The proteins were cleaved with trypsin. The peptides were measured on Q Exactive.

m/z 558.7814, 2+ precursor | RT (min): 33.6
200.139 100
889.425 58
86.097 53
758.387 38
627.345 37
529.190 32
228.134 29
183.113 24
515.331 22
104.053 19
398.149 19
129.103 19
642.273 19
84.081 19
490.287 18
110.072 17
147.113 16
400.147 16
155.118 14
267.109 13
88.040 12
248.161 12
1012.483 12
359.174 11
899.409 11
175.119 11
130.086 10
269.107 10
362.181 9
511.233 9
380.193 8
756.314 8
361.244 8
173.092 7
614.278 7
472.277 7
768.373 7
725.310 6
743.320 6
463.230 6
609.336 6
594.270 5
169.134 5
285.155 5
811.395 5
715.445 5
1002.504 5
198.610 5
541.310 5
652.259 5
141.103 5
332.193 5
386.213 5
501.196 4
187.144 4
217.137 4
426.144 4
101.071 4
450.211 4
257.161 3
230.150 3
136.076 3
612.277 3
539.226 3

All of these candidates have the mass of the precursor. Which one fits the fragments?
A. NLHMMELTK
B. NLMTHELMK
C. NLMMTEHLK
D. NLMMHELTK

D (NLMMHELTK). Counting the matched b and y ions gives 8 for A, 6 for B, 7 for C and 11 for D.

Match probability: 99%
Matched peaks: 84.081 immonium K-NH3 | 86.097 immonium L/I | 104.053 immonium M | 110.072 immonium H | 129.103 y1-H2O | 130.086 y1-NH3 | 147.113 y1 | 200.139 a2 | 228.134 b2 | 230.150 y2-H2O | 248.161 y2 | 267.109 int(HE) | 269.107 int(MH) | 359.174 b3 | 361.244 y3 | 362.181 int(HEL-H2O) | 380.193 int(HEL) | 398.149 int(MHE) | 400.147 int(MMH) | 472.277 y4-H2O | 490.287 y4 | 511.233 int(MHEL) | 529.190 int(MMHE) | 609.336 y5-H2O | 627.345 y5 | 756.314 b6 | 758.387 y6 | 889.425 y7 | 1002.504 y8